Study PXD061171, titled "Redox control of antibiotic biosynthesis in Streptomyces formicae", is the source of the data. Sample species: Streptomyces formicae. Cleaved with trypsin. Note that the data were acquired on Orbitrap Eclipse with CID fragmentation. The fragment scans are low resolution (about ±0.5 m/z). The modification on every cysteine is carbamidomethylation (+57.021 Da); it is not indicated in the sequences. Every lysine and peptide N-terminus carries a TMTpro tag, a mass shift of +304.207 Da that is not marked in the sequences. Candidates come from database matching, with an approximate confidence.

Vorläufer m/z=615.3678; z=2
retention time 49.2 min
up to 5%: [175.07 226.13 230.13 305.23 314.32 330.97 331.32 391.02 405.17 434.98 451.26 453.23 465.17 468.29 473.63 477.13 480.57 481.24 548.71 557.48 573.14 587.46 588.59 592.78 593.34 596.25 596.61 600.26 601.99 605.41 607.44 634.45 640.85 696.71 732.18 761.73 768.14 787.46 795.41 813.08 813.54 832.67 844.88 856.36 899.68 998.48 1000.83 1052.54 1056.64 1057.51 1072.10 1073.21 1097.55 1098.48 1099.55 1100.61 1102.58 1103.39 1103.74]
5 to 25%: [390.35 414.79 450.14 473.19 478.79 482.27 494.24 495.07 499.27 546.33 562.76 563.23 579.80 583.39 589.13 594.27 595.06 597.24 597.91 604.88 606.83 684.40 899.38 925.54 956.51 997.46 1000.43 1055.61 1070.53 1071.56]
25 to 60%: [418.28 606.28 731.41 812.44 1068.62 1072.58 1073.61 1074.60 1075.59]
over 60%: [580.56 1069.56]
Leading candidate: LQANPAGVR
Probability correct: 0.99
PTMs: only the fixed ones
Elemental formula: C47[13C]7H93N15[15N]2O15
Calculated mass: 1228.7213 Da
Error: -0.2 ppm
Backbone bonds with an ion: 6 of 8
Protein's organism: Streptomyces formicae
Measured neutral mass: 1228.721 Da
Stretches of unproven order: A3-N4, P5-A6
Ion assignments:
175.07,y1
331.32,y3
499.27,y5
684.40,y7
812.44,y8
418.28,b1
546.33,b2
731.41,b4
956.51,b7
1055.61,b8
482.27,y5-NH3
390.35,a1
606.28,parent-H2O^2+
1056.64,b8 iso1